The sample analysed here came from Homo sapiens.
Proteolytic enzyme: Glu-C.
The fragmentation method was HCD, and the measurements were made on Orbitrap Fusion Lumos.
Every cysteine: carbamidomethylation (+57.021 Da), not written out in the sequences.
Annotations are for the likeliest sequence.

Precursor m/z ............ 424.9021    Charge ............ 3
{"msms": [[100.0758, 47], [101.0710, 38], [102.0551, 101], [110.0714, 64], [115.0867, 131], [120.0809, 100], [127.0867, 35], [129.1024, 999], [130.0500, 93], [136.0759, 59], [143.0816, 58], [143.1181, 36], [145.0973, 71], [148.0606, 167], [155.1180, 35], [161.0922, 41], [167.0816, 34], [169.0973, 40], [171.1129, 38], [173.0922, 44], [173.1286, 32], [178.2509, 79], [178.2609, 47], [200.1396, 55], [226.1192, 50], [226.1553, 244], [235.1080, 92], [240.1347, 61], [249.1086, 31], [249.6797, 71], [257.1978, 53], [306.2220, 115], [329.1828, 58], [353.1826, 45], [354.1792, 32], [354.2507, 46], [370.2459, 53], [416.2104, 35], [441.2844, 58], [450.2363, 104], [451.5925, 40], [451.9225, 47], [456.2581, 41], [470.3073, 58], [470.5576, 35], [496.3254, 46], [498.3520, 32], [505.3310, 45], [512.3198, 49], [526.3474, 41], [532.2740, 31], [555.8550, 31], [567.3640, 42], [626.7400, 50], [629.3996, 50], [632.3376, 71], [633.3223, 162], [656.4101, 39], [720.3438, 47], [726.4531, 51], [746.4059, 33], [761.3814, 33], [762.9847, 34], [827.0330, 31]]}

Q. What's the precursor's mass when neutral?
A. The expression (m/z − 1.00728) × 3 evaluates to 1271.684 Da.

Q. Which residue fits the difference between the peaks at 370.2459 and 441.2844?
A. The gap comes to 71.0385. The residue that fits is alanine (A), residue mass 71.0371.

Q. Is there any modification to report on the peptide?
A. No, there is none to report.

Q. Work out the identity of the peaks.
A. y1 (148.0606); y2 (249.1086); y5 (632.3376); y6 (761.3814); b3 (370.2459); b4 (441.2844); b5 (512.3198); b8 2+ (456.2581); y1-H2O (130.0500); b2-NH3 (240.1347); b2-H2O 2+ (120.0809); imm(Q) (101.0710); imm(E) (102.0551)

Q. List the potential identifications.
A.
- KQLAAENRLTE, 99%

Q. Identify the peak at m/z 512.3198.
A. The peak at m/z 512.3198 belongs to b5, i.e. the first 5 residues (KQLAA), charge 1+.

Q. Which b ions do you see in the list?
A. b3, b4, b5 and b8.

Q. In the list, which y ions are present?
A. y1, y2, y5 and y6.

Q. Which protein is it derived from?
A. Myosin-9 (MYH9, P35579), residues 860 to 870.